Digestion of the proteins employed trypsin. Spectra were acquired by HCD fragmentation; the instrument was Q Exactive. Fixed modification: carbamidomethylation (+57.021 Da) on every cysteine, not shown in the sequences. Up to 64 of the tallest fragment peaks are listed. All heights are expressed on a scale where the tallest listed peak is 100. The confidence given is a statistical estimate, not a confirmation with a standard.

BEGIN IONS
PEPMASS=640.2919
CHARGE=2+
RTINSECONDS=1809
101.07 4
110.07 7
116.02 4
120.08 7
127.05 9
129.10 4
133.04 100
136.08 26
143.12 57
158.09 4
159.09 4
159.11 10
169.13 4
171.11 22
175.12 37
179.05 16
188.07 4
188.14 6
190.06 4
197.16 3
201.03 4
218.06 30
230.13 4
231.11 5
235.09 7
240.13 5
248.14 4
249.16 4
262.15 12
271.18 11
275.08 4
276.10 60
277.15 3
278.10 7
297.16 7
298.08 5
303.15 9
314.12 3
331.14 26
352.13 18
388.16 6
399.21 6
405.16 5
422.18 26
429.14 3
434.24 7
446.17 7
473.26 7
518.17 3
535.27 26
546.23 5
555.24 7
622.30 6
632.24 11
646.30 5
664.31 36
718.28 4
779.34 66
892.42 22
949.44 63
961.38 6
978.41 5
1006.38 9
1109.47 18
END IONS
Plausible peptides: {"GLCGLDELCSR": "near certain"}
Modifications: only the fixed ones
Error: -0.3 ppm
Bonds covered: 9 of 10
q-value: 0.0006
Precursor neutral mass: 1278.569 Da
Order not fixed by the main ion series: G1-L2
Explained peaks: {"175.12": "y1", "262.15": "y2", "422.18": "y3", "535.27": "y4", "664.31": "y5", "779.34": "y6", "892.42": "y7", "949.44": "y8", "1109.47": "y9", "555.24": "y9++", "171.11": "b2", "331.14": "b3", "388.16": "b4", "158.09": "y1-NH3", "405.16": "y3-NH3", "646.30": "y5-H2O", "546.23": "y9-H2O++", "143.12": "a2", "303.15": "a3", "190.06": "int. CG-CO", "218.06": "int. CG", "446.17": "int. CGLD", "133.04": "immonium C(cam)"}